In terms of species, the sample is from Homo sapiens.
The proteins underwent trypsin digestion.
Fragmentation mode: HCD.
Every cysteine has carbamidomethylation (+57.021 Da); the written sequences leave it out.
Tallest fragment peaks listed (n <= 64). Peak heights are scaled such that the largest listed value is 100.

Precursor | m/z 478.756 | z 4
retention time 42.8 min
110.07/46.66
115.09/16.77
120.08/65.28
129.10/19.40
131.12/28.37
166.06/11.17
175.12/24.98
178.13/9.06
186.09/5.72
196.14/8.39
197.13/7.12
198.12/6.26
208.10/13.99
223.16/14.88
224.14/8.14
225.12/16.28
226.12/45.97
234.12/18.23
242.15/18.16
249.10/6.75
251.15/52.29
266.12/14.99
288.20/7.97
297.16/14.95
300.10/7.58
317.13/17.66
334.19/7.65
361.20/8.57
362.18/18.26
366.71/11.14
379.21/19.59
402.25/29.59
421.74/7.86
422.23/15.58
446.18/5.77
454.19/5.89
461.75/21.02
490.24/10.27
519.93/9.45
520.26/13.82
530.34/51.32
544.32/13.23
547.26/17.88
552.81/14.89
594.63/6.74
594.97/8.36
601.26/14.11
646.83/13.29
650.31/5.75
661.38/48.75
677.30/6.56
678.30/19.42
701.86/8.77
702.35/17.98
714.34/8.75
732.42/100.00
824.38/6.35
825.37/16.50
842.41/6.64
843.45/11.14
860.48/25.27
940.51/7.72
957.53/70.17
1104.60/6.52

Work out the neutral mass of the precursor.
1910.995 Da = 4 × (m/z − 1.00728).

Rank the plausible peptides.
LQLHQGMFPQAMKNLR
Match confidence: confident, 99%

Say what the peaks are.
175.12,y1
288.20,y2
402.25,y3
530.34,y4
661.38,y5
732.42,y6
366.71,y6(2+)
860.48,y7
957.53,y8
1104.60,y9
552.81,y9(2+)
646.83,y11(2+)
519.93,y13(3+)
242.15,b2
843.45,y7-NH3
422.23,y7-NH3(2+)
940.51,y8-NH3
702.35,y12-NH3(2+)
224.14,b2-H2O
225.12,b2-NH3
186.09,int(QG)
198.12,int(PQ-CO)
223.16,int(LH-CO)
226.12,int(PQ)
251.15,int(LH)
266.12,int(HQ)
297.16,int(PQA)
317.13,int(QGM)
379.21,int(QLH)
454.19,int(HQGM)
110.07,Imm-H
120.08,Imm-F
520.26,y13(3+)+i